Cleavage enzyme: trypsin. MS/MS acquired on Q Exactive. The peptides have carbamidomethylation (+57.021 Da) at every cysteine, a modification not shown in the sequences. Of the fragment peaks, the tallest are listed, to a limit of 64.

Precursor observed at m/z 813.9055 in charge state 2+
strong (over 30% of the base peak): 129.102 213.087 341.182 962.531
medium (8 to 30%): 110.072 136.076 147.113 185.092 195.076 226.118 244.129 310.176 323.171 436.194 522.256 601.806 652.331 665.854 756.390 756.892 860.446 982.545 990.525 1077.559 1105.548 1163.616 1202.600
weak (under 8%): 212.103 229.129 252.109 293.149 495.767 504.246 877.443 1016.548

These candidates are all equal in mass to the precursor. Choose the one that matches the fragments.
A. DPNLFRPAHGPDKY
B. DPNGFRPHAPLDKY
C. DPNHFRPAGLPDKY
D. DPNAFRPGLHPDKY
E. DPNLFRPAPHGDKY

(C)
b and y ions matched to peaks: 7 for A, 5 for B, 10 for C, 7 for D and 5 for E.

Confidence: 0.99
Ion assignments: [(110.072, "imm H"), (136.076, "imm Y"), (185.092, "a2"), (195.076, "b2-H2O"), (213.087, "b2"), (226.118, "PAG internal"), (293.149, "y2-NH3"), (310.176, "y2"), (341.182, "PDK internal"), (504.246, "y4-H2O"), (522.256, "y4"), (601.806, "b11^2"), (652.331, "PNHFR internal"), (756.390, "y13^2"), (756.892, "y13^2 isotope"), (860.446, "y8"), (1016.548, "y9"), (1077.559, "a10"), (1105.548, "b10"), (1163.616, "y10"), (1202.600, "b11")]